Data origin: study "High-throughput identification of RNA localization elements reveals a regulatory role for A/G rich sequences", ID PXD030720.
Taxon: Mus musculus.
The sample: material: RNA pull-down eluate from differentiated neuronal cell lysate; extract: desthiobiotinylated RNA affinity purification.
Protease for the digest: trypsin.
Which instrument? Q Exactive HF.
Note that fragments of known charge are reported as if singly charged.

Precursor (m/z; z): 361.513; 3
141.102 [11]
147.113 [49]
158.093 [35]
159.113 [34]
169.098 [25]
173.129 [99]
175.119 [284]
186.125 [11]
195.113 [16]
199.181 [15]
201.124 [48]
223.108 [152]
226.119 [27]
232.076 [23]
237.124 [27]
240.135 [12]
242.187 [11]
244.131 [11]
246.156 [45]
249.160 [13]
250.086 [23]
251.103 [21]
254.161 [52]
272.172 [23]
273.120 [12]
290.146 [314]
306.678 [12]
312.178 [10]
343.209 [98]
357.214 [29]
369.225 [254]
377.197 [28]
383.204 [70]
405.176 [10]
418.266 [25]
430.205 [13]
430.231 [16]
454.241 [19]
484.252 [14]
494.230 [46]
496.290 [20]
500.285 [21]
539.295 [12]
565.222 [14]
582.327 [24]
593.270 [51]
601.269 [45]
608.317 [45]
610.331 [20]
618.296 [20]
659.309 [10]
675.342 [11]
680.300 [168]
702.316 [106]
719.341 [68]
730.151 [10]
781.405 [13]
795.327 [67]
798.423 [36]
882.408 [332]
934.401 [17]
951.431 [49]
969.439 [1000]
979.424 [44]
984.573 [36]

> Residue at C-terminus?
Residue: arginine (R).

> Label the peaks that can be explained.
| m/z | ion |
|---|---|
| 158.093 | y_1-NH3 |
| 173.129 | a_2 |
| 175.119 | y_1 |
| 201.124 | b_2 |
| 223.108 | internal-SY-CO |
| 251.103 | internal-SY |
| 273.120 | y_2-NH3 |
| 290.146 | y_2 |
| 405.176 | y_3 |
| 430.205 | internal-TGRD |
| 601.269 | y_5-NH3 |
| 618.296 | y_5 |
| 702.316 | y_6-NH3 |
| 719.341 | y_6 |
| 882.408 | y_7 |
| 951.431 | y_8-H2O |
| 969.439 | y_8 |

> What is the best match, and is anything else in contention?
#1 LSYTGRDDR, 0.99

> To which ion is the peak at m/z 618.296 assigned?
The signal at m/z 618.296 is annotated y_5: the last 5 residues (GRDDR), charge 1+.

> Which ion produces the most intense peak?
m/z 969.439: y_8, the last 8 residues (SYTGRDDR), charge 1+.

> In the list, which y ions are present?
y1, y2, y3, y5, y6, y7 and y8.